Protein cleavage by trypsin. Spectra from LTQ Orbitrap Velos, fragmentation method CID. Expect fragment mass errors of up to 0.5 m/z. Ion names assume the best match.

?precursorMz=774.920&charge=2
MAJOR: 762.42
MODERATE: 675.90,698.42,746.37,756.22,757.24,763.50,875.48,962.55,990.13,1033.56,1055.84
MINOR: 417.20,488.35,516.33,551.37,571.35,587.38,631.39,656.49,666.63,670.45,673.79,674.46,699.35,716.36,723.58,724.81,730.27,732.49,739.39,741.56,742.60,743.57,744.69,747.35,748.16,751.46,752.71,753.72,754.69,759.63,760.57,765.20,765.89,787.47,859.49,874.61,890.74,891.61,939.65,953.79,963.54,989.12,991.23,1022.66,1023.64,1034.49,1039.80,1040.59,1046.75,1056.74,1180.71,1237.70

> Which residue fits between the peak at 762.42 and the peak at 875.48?
For a gap of 113.06, the match is leucine or isoleucine (L/I), with residue mass 113.08.

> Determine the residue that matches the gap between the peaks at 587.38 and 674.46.
Observed difference: 87.08. Matching residue: serine (S). Residue mass: 87.03.

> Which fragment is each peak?
488.35: a5; 516.33: b5; 587.38: b6; 656.49: b7-18; 674.46: b7; 675.90: y12^2+; 762.42: y6; 763.50: y6 13C; 787.47: b8; 875.48: y7; 962.55: y8; 963.54: y8 13C; 1033.56: y9; 1034.49: y9 13C; 1180.71: y10; 1237.70: y11

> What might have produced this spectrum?
VVLGFASIPEM[Oxidation]LEK (confident)

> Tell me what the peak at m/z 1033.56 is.
m/z 1033.56 corresponds to y9, i.e. the last 9 residues (ASIPEMLEK), charge 1+.

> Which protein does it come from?
Amidohydrolase (CD630_27050, Q183D9), residues 287 to 300.

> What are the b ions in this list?
b5, b6, b7 and b8.

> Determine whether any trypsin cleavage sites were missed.
There are none.